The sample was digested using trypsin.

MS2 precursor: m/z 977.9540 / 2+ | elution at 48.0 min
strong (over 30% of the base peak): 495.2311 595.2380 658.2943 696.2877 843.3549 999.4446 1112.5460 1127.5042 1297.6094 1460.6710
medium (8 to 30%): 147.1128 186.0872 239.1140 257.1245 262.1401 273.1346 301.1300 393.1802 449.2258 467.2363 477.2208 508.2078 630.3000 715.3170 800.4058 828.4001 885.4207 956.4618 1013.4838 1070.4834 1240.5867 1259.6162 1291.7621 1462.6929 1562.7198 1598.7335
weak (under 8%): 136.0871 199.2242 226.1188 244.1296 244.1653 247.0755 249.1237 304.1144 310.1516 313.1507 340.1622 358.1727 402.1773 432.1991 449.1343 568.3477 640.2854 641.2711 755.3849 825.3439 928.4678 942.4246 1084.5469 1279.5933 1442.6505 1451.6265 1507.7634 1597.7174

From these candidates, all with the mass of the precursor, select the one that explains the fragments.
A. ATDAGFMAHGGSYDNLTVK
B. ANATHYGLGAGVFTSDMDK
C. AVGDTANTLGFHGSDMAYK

B, i.e. ANATHYGLGAGVFTSDMDK.

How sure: confident, 99%
Fragment assignments: 147.1128 y1, 186.0872 b2, 239.1140 b3-18, 244.1296 y2-18, 247.0755 internal DM, 249.1237 internal FT, 257.1245 b3, 262.1401 y2, 273.1346 internal HY-28, 301.1300 internal HY, 304.1144 internal TSD, 310.1516 internal ATH, 340.1622 b4-18, 358.1727 b4, 393.1802 y3, 402.1773 internal THY, 449.1343 internal SDMD, 467.2363 a5, 477.2208 b5-18, 495.2311 b5, 508.2078 y4, 595.2380 y5, 630.3000 a6, 640.2854 b6-18, 641.2711 b6-17, 658.2943 b6, 696.2877 y6, 715.3170 b7, 800.4058 a8, 825.3439 y7-18, 828.4001 b8, 843.3549 y7, 885.4207 b9, 928.4678 a10, 942.4246 y8, 956.4618 b10, 999.4446 y9, 1013.4838 b11, 1070.4834 y10, 1084.5469 a12, 1112.5460 b12, 1127.5042 y11, 1240.5867 y12, 1259.6162 b13, 1279.5933 y13-18, 1297.6094 y13, 1442.6505 y14-18, 1460.6710 y14, 1562.7198 b16, 1597.7174 y15, 1598.7335 y15 M+1